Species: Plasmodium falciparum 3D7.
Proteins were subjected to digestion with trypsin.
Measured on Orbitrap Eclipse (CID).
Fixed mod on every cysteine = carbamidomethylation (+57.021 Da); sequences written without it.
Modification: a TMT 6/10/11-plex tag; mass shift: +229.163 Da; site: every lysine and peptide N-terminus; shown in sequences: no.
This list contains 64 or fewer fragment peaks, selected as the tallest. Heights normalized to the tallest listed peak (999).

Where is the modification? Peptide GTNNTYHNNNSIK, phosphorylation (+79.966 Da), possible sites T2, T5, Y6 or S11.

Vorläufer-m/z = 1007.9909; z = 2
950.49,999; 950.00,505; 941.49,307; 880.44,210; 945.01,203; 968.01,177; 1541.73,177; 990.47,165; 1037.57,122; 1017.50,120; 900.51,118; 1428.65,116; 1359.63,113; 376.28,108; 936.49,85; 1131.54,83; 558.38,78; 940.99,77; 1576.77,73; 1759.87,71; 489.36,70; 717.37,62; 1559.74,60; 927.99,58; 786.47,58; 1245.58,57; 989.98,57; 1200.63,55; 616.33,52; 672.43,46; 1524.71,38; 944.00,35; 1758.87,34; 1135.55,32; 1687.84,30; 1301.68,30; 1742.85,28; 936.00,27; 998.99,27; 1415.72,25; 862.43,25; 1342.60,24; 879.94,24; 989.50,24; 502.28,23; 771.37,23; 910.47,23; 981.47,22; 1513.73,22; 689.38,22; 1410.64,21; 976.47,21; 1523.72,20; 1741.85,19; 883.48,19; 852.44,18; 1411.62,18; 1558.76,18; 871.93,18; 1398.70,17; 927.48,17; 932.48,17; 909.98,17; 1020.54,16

Site: S11. Peptide: GTNNTYHNNNS(+79.97)IK. Compatible with b(6) at 880.44, b(7) at 1017.50 and b(10) at 1359.63: S11. Not compatible: Y6. A modification at S11 accounts for b(6) at 880.44, b(7) at 1017.50 and b(10) at 1359.63, whereas one at T5 does not. b(6) at 880.44, b(7) at 1017.50 and b(10) at 1359.63 will fit S11 but will not fit T2.

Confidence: 99%
Explained peaks:
* 880.44 = b(6)
* 1541.73 = b(12)-H3PO4
* 1037.57 = y(7)-H3PO4
* 1017.50 = b(7)
* 900.51 = y(6)-H3PO4
* 1428.65 = b(11)-H3PO4
* 1359.63 = b(10)
* 376.28 = y(1)
* 1131.54 = b(8)
* 558.38 = y(3)-H3PO4
* 489.36 = y(2)
* 717.37 = b(5)
* 786.47 = y(5)-H3PO4
* 1245.58 = b(9)
* 1200.63 = y(8)-H3PO4
* 616.33 = b(4)
* 672.43 = y(4)-H3PO4
* 1135.55 = y(7)
* 1301.68 = y(9)-H3PO4
* 998.99 = precursor-H2O++
* 1415.72 = y(10)-H3PO4
* 862.43 = b(6)-H2O
* 1342.60 = b(10)-NH3
* 989.50 = a(7)
* 502.28 = b(3)
* 771.37 = b(12)-H3PO4++
* 981.47 = y(6)-NH3
* 689.38 = a(5)
* 852.44 = a(6)